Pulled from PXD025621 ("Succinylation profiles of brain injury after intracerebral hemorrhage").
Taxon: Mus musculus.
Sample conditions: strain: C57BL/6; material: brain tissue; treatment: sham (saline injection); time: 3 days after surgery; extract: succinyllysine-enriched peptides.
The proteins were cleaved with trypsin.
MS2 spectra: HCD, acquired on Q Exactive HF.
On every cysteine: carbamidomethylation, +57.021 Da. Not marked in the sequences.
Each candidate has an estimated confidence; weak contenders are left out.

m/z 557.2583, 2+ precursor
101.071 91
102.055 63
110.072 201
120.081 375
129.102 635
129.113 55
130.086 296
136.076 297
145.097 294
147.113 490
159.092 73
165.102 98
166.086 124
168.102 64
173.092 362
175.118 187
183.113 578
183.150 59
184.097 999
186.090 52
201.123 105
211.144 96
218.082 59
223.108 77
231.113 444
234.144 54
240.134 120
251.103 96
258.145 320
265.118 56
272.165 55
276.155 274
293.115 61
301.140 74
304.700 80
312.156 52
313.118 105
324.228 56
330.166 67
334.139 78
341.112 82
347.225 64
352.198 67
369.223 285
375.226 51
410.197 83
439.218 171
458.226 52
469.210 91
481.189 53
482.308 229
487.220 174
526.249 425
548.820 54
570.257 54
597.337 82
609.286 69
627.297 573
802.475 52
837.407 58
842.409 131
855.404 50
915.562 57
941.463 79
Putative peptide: [-17.0265]-QFK[+100.0160]TSYEK
Chance of being right: 0.99
Modifications: cyclisation to pyroglutamate on the N-terminus and succinylation on K3
Chemical formula: C51H72N10O18
Calculated monoisotopic mass: 1112.5026 Da
Precursor error: -0.5 ppm
Share of listed intensity explained: 46%
Bond coverage: 6 of 7
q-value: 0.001
Protein match: Excitatory amino acid transporter 1 (Slc1a3, P56564)
Position in protein: 189-196
Species: Mus musculus
Neutral mass: 1112.502 Da
Order taken from the database: Q1-F2
Matched peaks:
mz,ion
147.113,y1
276.155,y2
439.218,y3
526.249,y4
627.297,y5
855.404,y6
487.220,b3
129.102,y1-H2O
130.086,y1-NH3
258.145,y2-H2O
609.286,y5-H2O
469.210,b3-H2O
570.257,b4-H2O
231.113,a2
481.189,int. TSYE
101.071,imm(Q)
102.055,imm(E)
120.081,imm(F)
136.076,imm(Y)